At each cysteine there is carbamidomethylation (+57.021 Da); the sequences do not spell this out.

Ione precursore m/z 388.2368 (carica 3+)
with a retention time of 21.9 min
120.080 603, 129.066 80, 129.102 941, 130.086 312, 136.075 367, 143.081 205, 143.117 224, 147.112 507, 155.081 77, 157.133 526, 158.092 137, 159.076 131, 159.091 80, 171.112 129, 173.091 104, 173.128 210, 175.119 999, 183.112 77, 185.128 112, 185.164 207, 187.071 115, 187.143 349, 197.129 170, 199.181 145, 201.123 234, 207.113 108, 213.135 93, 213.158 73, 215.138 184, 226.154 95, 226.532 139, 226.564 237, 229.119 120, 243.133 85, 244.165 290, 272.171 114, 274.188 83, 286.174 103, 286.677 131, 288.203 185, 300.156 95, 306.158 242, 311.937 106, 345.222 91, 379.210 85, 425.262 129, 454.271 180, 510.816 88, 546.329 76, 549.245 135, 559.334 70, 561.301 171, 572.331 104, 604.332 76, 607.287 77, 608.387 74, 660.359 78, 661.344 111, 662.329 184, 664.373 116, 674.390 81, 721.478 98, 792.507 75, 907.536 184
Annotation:
- 147.112: y1 +K
- 244.165: y2 +P
- 608.387: y5 +KVH
- 721.478: y6 +L
- 792.507: y7 +A
- 907.536: y8 +D
- 454.271: y8(2+)
- 510.816: y9(2+) +I
- 546.329: y10(2+) +A
- 143.081: b2 +AA
- 129.102: y1-H2O
- 130.086: y1-NH3
- 226.154: y2-H2O
Proposed peptide: AAIDALKVHPK [very strong]
Modifications: none; Chemical formula: C53H91N15O14; Monoisotopic mass: 1161.6870 Da; Backbone bonds with an ion: 8 of 10; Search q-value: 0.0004; Neutral mass: 1161.689 Da

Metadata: Digestion enzyme: trypsin. Spectra were acquired on Orbitrap Exploris 480.